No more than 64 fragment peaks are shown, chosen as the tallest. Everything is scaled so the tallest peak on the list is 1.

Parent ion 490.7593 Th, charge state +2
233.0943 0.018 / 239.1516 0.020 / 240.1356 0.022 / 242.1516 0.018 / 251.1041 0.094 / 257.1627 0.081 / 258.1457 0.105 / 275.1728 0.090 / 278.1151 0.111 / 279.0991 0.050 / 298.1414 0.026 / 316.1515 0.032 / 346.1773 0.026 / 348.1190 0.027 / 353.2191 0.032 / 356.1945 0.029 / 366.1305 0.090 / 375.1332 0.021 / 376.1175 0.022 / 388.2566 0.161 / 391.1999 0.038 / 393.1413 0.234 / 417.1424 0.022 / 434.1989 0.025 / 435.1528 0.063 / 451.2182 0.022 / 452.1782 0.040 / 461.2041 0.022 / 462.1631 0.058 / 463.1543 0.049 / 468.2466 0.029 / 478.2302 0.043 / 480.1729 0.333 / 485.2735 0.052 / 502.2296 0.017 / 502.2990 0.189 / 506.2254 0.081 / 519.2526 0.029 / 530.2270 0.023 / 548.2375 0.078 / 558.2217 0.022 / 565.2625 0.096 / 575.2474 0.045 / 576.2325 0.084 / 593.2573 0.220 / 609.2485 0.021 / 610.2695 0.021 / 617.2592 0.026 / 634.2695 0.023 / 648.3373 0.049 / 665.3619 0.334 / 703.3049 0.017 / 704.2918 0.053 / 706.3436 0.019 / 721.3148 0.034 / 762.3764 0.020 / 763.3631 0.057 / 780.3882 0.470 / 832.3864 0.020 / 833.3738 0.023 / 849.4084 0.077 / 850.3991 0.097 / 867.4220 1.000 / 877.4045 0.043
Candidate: LSDYNIQK
Posterior probability: 99%
Mods: none
Calculated mass: 979.4975 Da
Matched intensity: 82%
Bond coverage: 6 of 7
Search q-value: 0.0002
Measured neutral mass: 979.504 Da
Order taken from the database: Q7-K8
Matched peaks:
| m/z | ion |
|---|---|
| 242.1516 | internal-IQ |
| 251.1041 | internal-DY-CO |
| 257.1627 | y2-H2O |
| 258.1457 | y2-NH3 |
| 275.1728 | y2 |
| 278.1151 | internal-YN |
| 279.0991 | internal-DY |
| 298.1414 | b3-H2O |
| 316.1515 | b3 |
| 348.1190 | internal-SDY-H2O |
| 356.1945 | internal-NIQ |
| 366.1305 | internal-SDY |
| 388.2566 | y3 |
| 391.1999 | internal-YNI |
| 393.1413 | internal-DYN |
| 461.2041 | b4-H2O |
| 480.1729 | internal-SDYN |
| 485.2735 | y4-NH3 |
| 502.2990 | y4 |
| 506.2254 | internal-DYNI |
| 565.2625 | a5 |
| 575.2474 | b5-H2O |
| 576.2325 | b5-NH3 |
| 593.2573 | b5 |
| 648.3373 | y5-NH3 |
| 665.3619 | y5 |
| 706.3436 | b6 |
| 762.3764 | y6-H2O |
| 763.3631 | y6-NH3 |
| 780.3882 | y6 |
| 849.4084 | y7-H2O |
| 850.3991 | y7-NH3 |
| 867.4220 | y7 |

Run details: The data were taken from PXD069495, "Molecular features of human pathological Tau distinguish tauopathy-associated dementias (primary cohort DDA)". Sample: Homo sapiens. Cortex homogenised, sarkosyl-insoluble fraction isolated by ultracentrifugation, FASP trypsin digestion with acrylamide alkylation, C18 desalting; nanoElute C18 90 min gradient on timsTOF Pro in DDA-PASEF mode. The protease used was trypsin. The experiment used timsTOF Pro as its mass spectrometer.